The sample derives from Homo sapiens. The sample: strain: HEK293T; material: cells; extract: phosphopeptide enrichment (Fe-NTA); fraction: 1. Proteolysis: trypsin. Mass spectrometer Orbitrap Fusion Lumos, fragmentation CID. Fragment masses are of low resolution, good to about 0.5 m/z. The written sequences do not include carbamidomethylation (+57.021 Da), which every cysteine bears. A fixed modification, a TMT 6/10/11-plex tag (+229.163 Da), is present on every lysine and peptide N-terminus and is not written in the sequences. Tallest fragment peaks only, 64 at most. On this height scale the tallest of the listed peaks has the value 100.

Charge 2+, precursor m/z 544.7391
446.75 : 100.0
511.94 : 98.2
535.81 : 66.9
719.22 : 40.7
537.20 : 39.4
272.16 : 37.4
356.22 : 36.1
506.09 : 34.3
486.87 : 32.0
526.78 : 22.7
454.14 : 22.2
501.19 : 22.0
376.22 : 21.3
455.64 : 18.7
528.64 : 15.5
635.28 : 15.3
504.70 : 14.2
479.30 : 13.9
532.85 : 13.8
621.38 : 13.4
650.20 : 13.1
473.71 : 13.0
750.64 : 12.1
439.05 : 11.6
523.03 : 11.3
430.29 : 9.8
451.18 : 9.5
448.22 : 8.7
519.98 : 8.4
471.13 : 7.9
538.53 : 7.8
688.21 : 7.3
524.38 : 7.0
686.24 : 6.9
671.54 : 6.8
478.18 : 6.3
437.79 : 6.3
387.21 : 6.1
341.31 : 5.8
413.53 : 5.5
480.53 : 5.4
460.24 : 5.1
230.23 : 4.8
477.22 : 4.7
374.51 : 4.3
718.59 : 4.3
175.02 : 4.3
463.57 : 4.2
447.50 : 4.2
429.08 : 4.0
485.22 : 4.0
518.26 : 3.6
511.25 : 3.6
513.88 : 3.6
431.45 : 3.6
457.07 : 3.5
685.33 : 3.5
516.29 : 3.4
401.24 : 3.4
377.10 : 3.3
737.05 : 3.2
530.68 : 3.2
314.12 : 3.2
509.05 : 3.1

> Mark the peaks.
m/z 175.02: y1 +R
m/z 272.16: y2 +P
m/z 439.05: y3 +S[+79.9663]
m/z 635.28: y5 +PV
m/z 454.14: b2 +GS[+79.9663]
m/z 650.20: b4 +PV
m/z 537.20: y5-98
m/z 356.22: b2-98
m/z 719.22: b5-98
m/z 535.81: precursor-18^2

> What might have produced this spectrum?
GS[+79.9663]PVS[+79.9663]PR (prob. 99%)

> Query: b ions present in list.
b2 and b4.

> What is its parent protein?
Mediator of DNA damage checkpoint protein 1 (MDC1, Q14676), residues 994 to 1000.

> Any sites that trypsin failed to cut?
No.

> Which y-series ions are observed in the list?
y1, y2, y3 and y5.